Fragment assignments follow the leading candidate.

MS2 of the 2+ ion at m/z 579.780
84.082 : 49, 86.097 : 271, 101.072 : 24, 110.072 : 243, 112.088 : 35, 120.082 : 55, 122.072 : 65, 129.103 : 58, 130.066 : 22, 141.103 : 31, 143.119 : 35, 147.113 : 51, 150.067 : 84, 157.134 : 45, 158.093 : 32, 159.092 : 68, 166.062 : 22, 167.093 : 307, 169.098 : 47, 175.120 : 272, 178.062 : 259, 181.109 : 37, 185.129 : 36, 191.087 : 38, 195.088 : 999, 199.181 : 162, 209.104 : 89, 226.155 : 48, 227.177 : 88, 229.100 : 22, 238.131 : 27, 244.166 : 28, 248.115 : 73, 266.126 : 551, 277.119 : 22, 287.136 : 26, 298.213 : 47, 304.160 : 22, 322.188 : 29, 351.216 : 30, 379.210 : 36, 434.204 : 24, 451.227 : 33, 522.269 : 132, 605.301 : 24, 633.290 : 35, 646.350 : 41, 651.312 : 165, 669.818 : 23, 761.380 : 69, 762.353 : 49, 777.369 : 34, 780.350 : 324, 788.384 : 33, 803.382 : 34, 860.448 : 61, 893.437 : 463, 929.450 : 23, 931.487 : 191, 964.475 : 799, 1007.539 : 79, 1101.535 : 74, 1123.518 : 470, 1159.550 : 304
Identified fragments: 86.097 imm. L/I, 110.072 imm. H, 112.088 imm. R-NH3, 120.082 imm. F, 157.134 AI-CO internal, 158.093 y1-NH3, 167.093 a2, 175.120 y1, 181.109 HA-CO internal, 185.129 AI internal, 195.088 b2, 209.104 HA internal, 238.131 a3, 248.115 b3-H2O, 266.126 b3, 277.119 FE internal, 287.136 y2-NH3, 304.160 y2, 322.188 HAI internal, 351.216 a4, 379.210 b4, 434.204 y3-NH3, 451.227 y3, 522.269 y4, 651.312 y5, 780.350 y6, 893.437 y7, 964.475 y8, 1101.535 y9
Peptide: GHAIEEAFER (confidence 0.99)
Molecular formula: C50H75N15O17
Theoretical neutral mass: 1157.5465 Da
Bonds covered: 9 of 9
Protein match: 2-amino-4-hydroxy-6-hydroxymethyldihydropteridine diphosphokinase (folK, A0ABY3Z321)
Protein positions: 104-113
Organism: Streptomyces rimosus
Observed mass: 1157.545 Da

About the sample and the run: Taxonomy: Streptomyces rimosus subsp. rimosus. The sample: material: cells. Digestion was done with trypsin. Analysis was carried out on Q Exactive HF. Charge deconvolution was applied to those fragments whose charge was readable.